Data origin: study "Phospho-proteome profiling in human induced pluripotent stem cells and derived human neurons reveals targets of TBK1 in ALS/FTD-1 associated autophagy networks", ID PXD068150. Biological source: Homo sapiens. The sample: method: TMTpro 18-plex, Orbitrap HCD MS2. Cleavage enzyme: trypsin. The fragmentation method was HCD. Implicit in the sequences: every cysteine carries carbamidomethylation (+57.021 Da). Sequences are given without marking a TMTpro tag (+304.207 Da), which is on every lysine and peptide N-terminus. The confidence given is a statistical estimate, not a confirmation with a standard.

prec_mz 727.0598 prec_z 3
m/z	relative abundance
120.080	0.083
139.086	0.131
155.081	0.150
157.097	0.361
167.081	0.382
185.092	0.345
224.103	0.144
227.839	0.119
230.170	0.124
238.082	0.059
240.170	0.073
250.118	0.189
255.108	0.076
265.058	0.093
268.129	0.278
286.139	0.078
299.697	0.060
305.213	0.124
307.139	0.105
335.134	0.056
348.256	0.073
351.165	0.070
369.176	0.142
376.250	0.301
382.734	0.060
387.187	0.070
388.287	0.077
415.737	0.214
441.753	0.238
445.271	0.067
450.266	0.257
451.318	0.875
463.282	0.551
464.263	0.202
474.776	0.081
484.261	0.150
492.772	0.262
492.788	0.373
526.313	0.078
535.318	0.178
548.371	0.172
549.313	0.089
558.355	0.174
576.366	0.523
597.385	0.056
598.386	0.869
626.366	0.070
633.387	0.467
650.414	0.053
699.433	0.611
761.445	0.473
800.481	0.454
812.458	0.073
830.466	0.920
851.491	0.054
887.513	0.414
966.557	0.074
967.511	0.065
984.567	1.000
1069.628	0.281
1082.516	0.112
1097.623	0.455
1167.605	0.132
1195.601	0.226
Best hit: ASIGQS[Phospho]PGLPSTTFK
Confidence in the match: 99%
Modified residues: phosphorylation on S6
Chemical formula: C82[13C]14H158N19[15N]4O31P
Calculated monoisotopic mass: 2178.1583 Da
Precursor mass error: -0.3 ppm
Explained intensity: 75%
Bonds covered: 13 of 14
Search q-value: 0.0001
Organism: Homo sapiens
Ion assignments: 451.32: y_1, 598.39: y_2, 299.70: y_2²⁺, 699.43: y_3, 800.48: y_4, 887.51: y_5, 984.57: y_6, 492.79: y_6²⁺, 626.37: y_9²⁺, 376.25: b_1, 463.28: b_2, 576.37: b_3, 633.39: b_4, 761.45: b_5, 1082.52: b_8, 1195.60: b_9, 966.56: y_6-H2O, 445.27: b_2-H2O, 558.36: b_3-H2O, 830.47: b_6-H3PO4, 1097.62: b_9-H3PO4, 348.26: a_1, 548.37: a_3, 1167.61: a_9, 155.08: PG internal, 157.10: PS-CO internal, 167.08: PS-H2O internal, 185.09: PS internal, 265.06: S[Phospho]P internal, 268.13: PST-H2O internal, 286.14: PST internal, 387.19: PSTT internal, 120.08: imm(F), 305.21: intact tag